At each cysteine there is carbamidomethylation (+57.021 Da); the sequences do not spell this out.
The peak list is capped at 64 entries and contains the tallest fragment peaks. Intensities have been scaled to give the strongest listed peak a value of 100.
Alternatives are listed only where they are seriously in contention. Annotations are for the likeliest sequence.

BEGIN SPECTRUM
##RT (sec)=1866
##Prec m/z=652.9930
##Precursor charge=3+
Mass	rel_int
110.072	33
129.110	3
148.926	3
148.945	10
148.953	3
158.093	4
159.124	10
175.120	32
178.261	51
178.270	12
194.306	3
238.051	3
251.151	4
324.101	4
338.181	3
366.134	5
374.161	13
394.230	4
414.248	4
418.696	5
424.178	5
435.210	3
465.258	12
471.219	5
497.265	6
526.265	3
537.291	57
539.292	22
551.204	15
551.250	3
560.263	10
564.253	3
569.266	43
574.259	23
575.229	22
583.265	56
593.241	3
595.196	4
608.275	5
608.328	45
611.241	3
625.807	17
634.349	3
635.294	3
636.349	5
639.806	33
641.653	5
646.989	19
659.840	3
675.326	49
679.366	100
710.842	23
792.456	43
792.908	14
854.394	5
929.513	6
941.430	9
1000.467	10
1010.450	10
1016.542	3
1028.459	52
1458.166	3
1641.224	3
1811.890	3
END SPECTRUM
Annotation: 175.120 y1 | 537.291 y5 | 608.328 y6 | 679.366 y7 | 792.456 y8 | 929.513 y9 | 465.258 y9(2+) | 1016.542 y10 | 659.840 y13(2+) | 374.161 b3 | 471.219 b4 | 854.394 b8 | 941.430 b9 | 1028.459 b10 | 583.265 b11(2+) | 639.806 b12(2+) | 675.326 b13(2+) | 710.842 b14(2+) | 158.093 y1-NH3 | 418.696 b8-H2O(2+) | 1010.450 b10-H2O | 574.259 b11-H2O(2+) | 1000.467 a10 | 646.989 precursor-H2O(3+) | 251.151 int(HL) | 338.181 int(SHL) | 110.072 imm. H
Potential peptides:
1) CGRPPASQSSHLAAPGAHR, probability 0.99
Modified residues: only the fixed ones | Theoretical neutral mass: 1955.9497 Da | Precursor error: +3.8 ppm | Explained intensity: 67% | Bonds covered: 11 of 18 | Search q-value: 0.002 | From protein: Cytochrome p450 monooxygenase protein (RHE_PD00252, Q8KLD9) | Position in protein: 401-419 | Protein's organism: Rhizobium etli | Specificity: one end was not made by the enzyme | Residues the ladder does not order: C1-R3, P5-A6, S7-Q8, P15-H18

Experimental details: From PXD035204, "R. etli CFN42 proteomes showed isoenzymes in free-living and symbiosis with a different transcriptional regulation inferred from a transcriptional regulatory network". The analysed material came from Rhizobium etli CFN 42. Sample conditions: strain: CFN42; material: bacteroids from root nodules; setting: symbiosis with Phaseolus vulgaris; time: 18 days post-inoculation. The protease used was trypsin. Recorded with HCD fragmentation (instrument: LTQ).